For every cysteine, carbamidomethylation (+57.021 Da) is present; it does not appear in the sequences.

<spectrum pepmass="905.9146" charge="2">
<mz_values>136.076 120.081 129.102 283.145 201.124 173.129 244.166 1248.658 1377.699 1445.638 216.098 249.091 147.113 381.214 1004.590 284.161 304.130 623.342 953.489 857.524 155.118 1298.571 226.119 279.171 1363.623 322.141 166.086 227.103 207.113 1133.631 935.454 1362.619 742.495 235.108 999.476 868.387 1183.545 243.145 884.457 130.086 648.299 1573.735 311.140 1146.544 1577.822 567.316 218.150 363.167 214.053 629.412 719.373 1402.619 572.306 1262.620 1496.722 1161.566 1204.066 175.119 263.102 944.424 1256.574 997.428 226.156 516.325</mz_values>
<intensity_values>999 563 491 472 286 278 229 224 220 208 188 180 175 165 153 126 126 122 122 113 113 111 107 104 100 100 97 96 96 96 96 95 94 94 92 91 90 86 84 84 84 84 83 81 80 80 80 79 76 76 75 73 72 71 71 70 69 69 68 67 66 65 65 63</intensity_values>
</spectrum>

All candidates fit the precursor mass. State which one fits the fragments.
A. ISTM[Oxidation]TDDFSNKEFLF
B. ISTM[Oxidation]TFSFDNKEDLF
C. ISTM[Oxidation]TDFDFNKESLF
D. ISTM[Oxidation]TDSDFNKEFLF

Choose C, ISTM[Oxidation]TDFDFNKESLF. In terms of matched b and y ions, the counts are 7 for A, 4 for B, 9 for C and 6 for D.

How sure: 99%
Marked peaks:
F immonium: 120.081
b2: 201.124
a2: 173.129
b12: 1445.638
b3-H2O: 284.161
y5: 623.342
b11-H2O: 1298.571
y2: 279.171
y11 isotope: 1363.623
y1: 166.086
y11: 1362.619
y8: 999.476
y7: 884.457
y9: 1146.544
y6-H2O: 719.373